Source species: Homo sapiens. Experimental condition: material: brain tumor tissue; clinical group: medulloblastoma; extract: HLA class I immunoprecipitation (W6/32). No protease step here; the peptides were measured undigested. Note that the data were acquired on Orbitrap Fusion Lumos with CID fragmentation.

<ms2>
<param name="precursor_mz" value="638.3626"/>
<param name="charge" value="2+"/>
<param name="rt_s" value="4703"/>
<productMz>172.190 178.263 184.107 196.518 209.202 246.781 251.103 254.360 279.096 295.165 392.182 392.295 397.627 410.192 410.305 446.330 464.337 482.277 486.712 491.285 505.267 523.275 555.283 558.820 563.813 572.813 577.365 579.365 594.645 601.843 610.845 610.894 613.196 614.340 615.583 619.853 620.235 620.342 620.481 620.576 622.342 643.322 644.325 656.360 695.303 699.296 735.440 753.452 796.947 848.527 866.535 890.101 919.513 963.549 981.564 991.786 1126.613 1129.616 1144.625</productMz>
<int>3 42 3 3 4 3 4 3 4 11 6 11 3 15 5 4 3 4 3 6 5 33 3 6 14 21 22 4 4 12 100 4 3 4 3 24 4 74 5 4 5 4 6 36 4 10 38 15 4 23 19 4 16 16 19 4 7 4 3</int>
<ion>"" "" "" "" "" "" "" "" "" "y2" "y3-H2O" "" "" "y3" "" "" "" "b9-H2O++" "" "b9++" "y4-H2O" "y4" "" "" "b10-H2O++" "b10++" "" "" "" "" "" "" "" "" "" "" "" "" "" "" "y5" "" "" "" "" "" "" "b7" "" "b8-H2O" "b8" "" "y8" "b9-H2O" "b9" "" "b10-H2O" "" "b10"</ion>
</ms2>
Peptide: EVKPSLVIDYL
Probability: 98%
Formula: C60H98N12O18 | Calculated monoisotopic mass: 1274.7122 Da | Precursor mass error: -1.2 ppm | Matched intensity: 33% | Bonds covered: 6 of 10 | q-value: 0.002 | Protein: Protein mono-ADP-ribosyltransferase PARP14 (PARP14, Q460N5) | Organism: Homo sapiens